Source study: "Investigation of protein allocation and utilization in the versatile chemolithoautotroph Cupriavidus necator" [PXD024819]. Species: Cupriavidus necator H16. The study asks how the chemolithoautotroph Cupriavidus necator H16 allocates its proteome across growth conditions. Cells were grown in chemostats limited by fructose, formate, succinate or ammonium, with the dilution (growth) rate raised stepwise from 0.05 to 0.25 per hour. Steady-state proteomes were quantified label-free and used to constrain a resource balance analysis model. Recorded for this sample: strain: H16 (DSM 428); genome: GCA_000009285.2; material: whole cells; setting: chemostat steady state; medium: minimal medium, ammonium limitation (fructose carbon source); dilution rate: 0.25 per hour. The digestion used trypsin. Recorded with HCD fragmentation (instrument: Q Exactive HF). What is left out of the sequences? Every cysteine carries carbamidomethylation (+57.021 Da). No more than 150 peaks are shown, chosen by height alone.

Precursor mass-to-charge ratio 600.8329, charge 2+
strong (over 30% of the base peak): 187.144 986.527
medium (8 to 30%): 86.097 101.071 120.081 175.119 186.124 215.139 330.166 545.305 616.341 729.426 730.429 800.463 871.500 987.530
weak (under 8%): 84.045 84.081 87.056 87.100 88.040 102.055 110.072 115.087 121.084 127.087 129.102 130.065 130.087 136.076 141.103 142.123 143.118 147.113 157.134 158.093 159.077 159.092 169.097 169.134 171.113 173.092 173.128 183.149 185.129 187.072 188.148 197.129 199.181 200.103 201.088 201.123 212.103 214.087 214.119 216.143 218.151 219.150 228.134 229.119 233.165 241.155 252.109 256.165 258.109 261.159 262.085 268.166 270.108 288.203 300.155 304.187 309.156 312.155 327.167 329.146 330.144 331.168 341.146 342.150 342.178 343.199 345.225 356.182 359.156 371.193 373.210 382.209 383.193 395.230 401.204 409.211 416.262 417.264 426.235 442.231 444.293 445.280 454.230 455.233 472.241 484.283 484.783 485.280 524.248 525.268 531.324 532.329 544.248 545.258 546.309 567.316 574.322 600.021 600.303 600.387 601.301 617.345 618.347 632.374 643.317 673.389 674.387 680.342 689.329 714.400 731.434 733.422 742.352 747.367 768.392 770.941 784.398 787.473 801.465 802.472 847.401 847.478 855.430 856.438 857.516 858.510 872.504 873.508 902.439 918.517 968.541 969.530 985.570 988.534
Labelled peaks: 175.12 is y1 +R | 288.20 is y2 +I | 416.26 is y3 +Q | 545.31 is y4 +E | 616.34 is y5 +A | 729.43 is y6 +L | 800.46 is y7 +A | 871.50 is y8 +A | 986.53 is y9 +D | 215.14 is b2 +TI | 330.17 is b3 +D | 401.20 is b4 +A | 472.24 is b5 +A | 158.09 is y1-NH3 | 197.13 is b2-H2O | 312.16 is b3-H2O | 383.19 is b4-H2O | 454.23 is b5-H2O | 567.32 is b6-H2O | 187.14 is a2 | 373.21 is a4 | 157.13 is internal AL-CO | 159.08 is internal DA-CO | 173.09 is internal AE-CO | 185.13 is internal AL | 187.07 is internal DA | 201.09 is internal AE | 201.12 is internal ID-CO | 229.12 is internal ID | 256.17 is internal AAL | 258.11 is internal EQ | 300.16 is internal IDA | 329.15 is internal AEQ | 371.19 is internal EQI | 442.23 is internal LAEQ | 84.05 is imm. E-H2O | 86.10 is imm. L/I | 88.04 is imm. D | 101.07 is imm. Q | 102.06 is imm. E | 87.10 is imm. L/I+i | 188.15 is a2+i | 216.14 is b2+i | 331.17 is b3+i | 417.26 is y3+i | 455.23 is b5-H2O+i | 546.31 is y4+i | 617.35 is y5+i | 618.35 is y5+2i | 730.43 is y6+i | 731.43 is y6+2i | 801.47 is y7+i | 802.47 is y7+2i | 872.50 is y8+i | 873.51 is y8+2i | 987.53 is y9+i | 988.53 is y9+2i
First choice: TIDAALAEQIR (confidence 99%)
Modifications: none
Molecular formula: C51H89N15O18
Monoisotopic mass: 1199.6510 Da
Mass error: +0.2 ppm
Cleavages seen: 9 of 10
Organism: Cupriavidus necator
Observed mass: 1199.651 Da
Order not shown by the fragments: T1-I2
Probable co-eluting peptide: NVQALVENLAK (2+, m/z 599.84): 147.11 is y1 | 214.12 is b2 | 218.15 is y2 | 342.18 is b3 | 445.28 is y4 | 574.32 is y5 | 673.39 is y6 | 985.57 is y9